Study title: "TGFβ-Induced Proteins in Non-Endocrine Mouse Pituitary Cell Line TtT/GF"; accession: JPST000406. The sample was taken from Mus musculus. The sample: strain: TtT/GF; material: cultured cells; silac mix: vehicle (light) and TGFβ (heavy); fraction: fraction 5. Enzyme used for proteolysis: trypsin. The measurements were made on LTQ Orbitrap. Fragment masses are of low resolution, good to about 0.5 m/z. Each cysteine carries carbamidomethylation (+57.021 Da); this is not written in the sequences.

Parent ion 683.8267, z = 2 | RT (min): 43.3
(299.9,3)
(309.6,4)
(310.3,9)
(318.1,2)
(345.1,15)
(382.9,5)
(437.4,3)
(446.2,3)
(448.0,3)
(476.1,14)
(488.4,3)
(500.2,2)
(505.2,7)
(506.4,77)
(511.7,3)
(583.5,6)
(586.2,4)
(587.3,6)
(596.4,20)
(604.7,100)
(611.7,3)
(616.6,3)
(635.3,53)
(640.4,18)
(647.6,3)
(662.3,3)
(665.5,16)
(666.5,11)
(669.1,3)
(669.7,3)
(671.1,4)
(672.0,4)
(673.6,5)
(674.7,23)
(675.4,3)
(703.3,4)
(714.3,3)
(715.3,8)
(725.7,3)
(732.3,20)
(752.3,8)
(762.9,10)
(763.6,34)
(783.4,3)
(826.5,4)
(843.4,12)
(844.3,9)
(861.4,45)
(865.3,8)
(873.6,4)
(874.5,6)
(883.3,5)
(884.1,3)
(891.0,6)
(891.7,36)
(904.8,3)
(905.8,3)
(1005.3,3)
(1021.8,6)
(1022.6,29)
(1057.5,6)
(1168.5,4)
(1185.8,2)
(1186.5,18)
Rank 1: SAWMQQEPVER[Label:13C(6)], 99%
Modified residues: a heavy SILAC label on R11
Formula: C52[13C]6H89N17O19S
Precursor error: -4.0 ppm
Explained intensity: 72%
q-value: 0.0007
Protein: Ribosome biogenesis protein BOP1 (Bop1, P97452)
Residues: 314-324
Observed mass: 1365.639 Da
Peaks accounted for:
(299.9,3) ?
(309.6,4) ?
(310.3,9) y_2
(318.1,2) ?
(345.1,15) b_3
(382.9,5) ?
(437.4,3) ?
(446.2,3) ?
(448.0,3) ?
(476.1,14) b_4
(488.4,3) y_4-H2O
(500.2,2) ?
(505.2,7) ?
(506.4,77) y_4
(511.7,3) ?
(583.5,6) ?
(586.2,4) b_5-H2O
(587.3,6) b_5-NH3
(596.4,20) ?
(604.7,100) y_9^2
(611.7,3) ?
(616.6,3) ?
(635.3,53) y_5
(640.4,18) y_10^2
(647.6,3) ?
(662.3,3) ?
(665.5,16) ?
(666.5,11) ?
(669.1,3) ?
(669.7,3) ?
(671.1,4) ?
(672.0,4) ?
(673.6,5) ?
(674.7,23) precursor-H2O^2
(675.4,3) ?
(703.3,4) ?
(714.3,3) b_6-H2O
(715.3,8) b_6-NH3
(725.7,3) ?
(732.3,20) b_6
(752.3,8) ?
(762.9,10) ?
(763.6,34) y_6
(783.4,3) ?
(826.5,4) ?
(843.4,12) b_7-H2O
(844.3,9) ?
(861.4,45) b_7
(865.3,8) ?
(873.6,4) ?
(874.5,6) y_7-NH3
(883.3,5) ?
(884.1,3) ?
(891.0,6) ?
(891.7,36) y_7
(904.8,3) ?
(905.8,3) ?
(1005.3,3) ?
(1021.8,6) ?
(1022.6,29) y_8
(1057.5,6) b_9
(1168.5,4) b_10-H2O
(1185.8,2) ?
(1186.5,18) b_10